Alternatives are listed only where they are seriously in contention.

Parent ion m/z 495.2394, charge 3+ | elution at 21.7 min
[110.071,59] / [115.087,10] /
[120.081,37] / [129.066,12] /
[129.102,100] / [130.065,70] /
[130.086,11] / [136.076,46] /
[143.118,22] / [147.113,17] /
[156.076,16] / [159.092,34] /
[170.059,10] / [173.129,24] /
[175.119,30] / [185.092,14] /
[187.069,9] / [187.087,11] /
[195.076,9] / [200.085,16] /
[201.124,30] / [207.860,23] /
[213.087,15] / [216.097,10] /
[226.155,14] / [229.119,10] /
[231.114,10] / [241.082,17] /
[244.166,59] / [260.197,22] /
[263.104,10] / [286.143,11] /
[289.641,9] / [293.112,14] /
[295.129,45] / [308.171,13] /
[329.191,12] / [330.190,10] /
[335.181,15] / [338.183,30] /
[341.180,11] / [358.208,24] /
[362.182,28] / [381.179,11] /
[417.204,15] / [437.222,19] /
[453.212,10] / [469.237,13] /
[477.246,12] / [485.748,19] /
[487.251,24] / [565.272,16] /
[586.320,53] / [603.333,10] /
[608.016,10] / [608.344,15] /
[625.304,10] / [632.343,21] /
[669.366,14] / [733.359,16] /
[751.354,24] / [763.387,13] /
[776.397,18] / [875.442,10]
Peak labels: Imm-H at 110.071 | y1-H2O at 129.102 | y1-NH3 at 130.086 | a2 at 143.118 | y1 at 147.113 | Imm-W at 159.092 | y2-H2O at 226.155 | y2 at 244.166 | b3 at 308.171 | y3-NH3 at 341.180 | y3 at 358.208 | y4-H2O at 469.237 | y4 at 487.251 | b6 at 565.272 | y5 at 586.320 | y6 at 733.359 | b7 at 751.354
Rank 1: GLHEAGWM[Oxidation]VENPK 0.99
Modifications: oxidation on M8; Mass error: +2.6 ppm; Explained intensity: 38%; Backbone bonds with an ion: 8 of 12; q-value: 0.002; Order taken from the database: G1-H3, E4-G6

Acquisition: The protein sample was treated with trypsin for digestion. The instrument in this experiment was Q Exactive; ions were fragmented by HCD.